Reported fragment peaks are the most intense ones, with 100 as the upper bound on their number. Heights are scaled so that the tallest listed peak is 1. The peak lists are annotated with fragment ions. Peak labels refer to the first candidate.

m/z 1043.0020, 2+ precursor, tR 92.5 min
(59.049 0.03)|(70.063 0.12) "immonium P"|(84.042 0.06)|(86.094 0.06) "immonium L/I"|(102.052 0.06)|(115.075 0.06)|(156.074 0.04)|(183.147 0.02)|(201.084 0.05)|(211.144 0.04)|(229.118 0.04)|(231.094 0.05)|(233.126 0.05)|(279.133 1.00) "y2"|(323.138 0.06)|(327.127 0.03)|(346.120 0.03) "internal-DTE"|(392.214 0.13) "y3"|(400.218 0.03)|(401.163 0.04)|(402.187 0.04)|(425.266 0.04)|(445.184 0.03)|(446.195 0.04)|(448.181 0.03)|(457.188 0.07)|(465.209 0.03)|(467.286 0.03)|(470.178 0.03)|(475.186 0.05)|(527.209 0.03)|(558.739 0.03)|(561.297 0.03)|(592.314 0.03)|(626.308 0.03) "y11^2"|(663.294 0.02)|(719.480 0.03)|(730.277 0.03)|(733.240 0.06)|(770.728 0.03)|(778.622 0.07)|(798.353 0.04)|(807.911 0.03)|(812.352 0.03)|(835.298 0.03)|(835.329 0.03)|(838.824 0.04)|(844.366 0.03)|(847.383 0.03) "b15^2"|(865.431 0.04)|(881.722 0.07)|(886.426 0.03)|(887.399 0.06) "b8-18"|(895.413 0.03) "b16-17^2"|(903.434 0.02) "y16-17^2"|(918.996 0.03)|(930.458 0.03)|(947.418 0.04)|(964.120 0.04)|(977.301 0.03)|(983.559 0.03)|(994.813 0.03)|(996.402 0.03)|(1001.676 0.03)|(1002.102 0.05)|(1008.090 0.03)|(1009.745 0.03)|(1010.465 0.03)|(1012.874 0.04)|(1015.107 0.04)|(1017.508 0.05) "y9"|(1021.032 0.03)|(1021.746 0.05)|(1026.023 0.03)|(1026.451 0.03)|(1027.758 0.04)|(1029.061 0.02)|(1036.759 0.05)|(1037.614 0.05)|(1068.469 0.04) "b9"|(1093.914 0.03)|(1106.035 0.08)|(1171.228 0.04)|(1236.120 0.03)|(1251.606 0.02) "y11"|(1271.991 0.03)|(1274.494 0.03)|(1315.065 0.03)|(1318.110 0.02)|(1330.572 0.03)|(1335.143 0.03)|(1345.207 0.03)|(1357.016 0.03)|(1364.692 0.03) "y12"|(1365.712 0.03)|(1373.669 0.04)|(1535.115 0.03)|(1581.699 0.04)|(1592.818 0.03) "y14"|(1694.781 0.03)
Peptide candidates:
#1 FDTEVELAYFNHGGILPY - toss-up

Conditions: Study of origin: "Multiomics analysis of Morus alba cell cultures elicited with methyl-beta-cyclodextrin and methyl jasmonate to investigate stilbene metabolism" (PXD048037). The sample originates from Morus alba. Lyophilized cells washed, phenol protein extraction, methanol/ammonium acetate precipitation, trypsin digestion, C18 cleanup; Agilent 1290 UHPLC with AdvanceBio Peptide mapping column, 3-40% ACN gradient, 6550 iFunnel Q-TOF, Auto MS/MS top 20, label-free. The sample: material: suspension culture cells; extract: total protein, phenol extraction, tryptic digest; time: 72 h. Digestion protease: trypsin. Mass spectrometer 6550 iFunnel Q-TOF LC/MS, fragmentation CID.